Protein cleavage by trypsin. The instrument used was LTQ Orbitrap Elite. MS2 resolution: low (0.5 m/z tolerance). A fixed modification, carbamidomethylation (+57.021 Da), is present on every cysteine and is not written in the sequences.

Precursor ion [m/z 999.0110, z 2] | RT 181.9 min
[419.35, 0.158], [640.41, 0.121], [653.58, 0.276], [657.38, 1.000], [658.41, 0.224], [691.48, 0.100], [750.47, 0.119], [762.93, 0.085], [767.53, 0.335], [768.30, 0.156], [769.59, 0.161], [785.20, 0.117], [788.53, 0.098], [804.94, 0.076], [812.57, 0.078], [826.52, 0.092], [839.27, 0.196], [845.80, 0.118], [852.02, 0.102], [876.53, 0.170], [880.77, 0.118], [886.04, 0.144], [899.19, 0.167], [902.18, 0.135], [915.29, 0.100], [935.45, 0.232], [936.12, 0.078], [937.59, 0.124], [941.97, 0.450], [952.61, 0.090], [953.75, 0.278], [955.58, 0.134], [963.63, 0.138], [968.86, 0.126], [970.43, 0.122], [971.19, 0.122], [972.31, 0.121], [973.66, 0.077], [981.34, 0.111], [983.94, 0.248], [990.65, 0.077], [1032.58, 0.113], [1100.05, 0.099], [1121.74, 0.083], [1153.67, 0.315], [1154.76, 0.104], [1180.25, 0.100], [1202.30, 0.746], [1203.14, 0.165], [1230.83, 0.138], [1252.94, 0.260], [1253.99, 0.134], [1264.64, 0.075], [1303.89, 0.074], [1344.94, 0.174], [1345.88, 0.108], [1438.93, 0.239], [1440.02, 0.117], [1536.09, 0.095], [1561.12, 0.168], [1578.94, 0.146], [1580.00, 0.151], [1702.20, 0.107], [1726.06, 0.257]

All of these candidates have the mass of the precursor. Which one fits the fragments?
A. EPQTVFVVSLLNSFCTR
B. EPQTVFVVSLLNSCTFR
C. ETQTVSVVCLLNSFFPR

ETQTVSVVCLLNSFFPR, choice C.

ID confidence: 99%
Identified fragments: y3 = 419.35, y5 = 653.58, y6 = 767.53, y7 = 880.77, y9 = 1153.67, y10 = 1252.94, y12 = 1438.93, y13++ = 769.59, b11 = 1230.83, b12 = 1344.94, b14 = 1578.94, b15 = 1726.06, y6-NH3 = 750.47, b8-H2O = 826.52, y9 isotope = 1154.76, y10 isotope = 1253.99, b12 isotope = 1345.88, y12 isotope = 1440.02, b14 isotope = 1580.00